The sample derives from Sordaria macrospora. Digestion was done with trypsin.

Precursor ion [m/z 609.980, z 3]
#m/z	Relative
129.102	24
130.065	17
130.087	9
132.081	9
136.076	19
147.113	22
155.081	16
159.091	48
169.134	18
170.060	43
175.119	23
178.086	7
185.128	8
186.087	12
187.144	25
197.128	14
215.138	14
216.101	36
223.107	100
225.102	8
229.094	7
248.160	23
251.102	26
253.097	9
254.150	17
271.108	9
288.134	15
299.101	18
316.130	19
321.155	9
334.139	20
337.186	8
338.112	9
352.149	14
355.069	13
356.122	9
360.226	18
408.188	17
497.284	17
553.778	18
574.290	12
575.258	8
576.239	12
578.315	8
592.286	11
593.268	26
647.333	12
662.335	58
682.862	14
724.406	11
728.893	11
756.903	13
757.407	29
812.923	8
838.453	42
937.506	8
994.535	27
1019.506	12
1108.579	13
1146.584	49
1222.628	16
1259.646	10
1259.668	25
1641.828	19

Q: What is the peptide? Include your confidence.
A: WEGPVLGANNKPTSETK [99%]

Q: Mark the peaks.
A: 129.10 y1-H2O+, 130.09 y1-NH3+, 147.11 y1+, 159.09 W immonium, 248.16 y2+, 254.15 int(GPV), 288.13 a2+, 316.13 b2+, 662.34 y6+, 682.86 b13++, 756.90 y15++, 812.92 y16-NH3++, 1146.58 y11+, 1259.67 y12+, 1641.83 y16+

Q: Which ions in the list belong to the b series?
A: b2 and b13.

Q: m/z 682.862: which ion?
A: m/z 682.862 is identified as b13++, representing the first 13 residues (WEGPVLGANNKPT), charge 2+.

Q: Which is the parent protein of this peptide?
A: Peptidyl-prolyl cis-trans isomerase (SMACR_01404, A0A8S8ZUD7), residues 53 to 69.

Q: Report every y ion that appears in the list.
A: y1, y2, y6, y11, y12, y15 and y16.